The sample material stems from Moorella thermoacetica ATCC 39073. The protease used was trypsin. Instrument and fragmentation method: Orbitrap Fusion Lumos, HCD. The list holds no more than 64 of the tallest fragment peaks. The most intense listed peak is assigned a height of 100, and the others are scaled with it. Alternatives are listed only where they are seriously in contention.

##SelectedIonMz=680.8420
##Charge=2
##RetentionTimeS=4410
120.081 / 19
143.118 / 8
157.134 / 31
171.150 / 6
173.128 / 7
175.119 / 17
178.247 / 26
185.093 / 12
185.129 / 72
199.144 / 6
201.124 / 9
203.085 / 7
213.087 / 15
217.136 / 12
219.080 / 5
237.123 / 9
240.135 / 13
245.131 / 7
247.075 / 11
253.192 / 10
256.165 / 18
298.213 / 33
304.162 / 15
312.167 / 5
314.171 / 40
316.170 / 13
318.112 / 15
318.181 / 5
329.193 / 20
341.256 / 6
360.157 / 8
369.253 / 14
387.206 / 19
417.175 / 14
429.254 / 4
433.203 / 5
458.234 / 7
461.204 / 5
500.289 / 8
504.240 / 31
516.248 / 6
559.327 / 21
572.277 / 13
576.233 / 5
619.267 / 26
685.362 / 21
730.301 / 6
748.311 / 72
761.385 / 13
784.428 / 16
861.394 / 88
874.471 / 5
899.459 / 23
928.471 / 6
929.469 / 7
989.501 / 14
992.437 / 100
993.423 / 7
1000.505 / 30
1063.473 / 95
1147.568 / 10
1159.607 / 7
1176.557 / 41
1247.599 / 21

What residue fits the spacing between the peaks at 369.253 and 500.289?
A difference of 131.036 is observed; it matches methionine (M), residue mass 131.040.

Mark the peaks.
{"y1": 175.119, "y2": 304.162, "y3": 433.203, "y4": 504.240, "y5": 619.267, "y6": 748.311, "y7": 861.394, "y8": 992.437, "y9": 1063.473, "y10": 1176.557, "y11": 1247.599, "b2": 185.129, "b3": 298.213, "b4": 369.253, "b5": 500.289, "y6-H2O": 730.301, "a2": 157.134, "a4": 341.256, "internal AM": 203.085, "internal MI-CO": 217.136, "internal MI": 245.131, "internal ALA": 256.165, "internal LAM": 316.170, "internal ALAM": 387.206, "internal LAMI": 429.254}

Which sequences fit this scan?
IALAMIEDAEER 99%
Likely also present: DPFTDVINEPGR [z=2] - b2 213.087, y3 329.193, b3 360.157, y4 458.234, b4 461.204, y5 572.277, b5 576.233, y6 685.362, y7 784.428, y8 899.459, y9 1000.505, y10 1147.568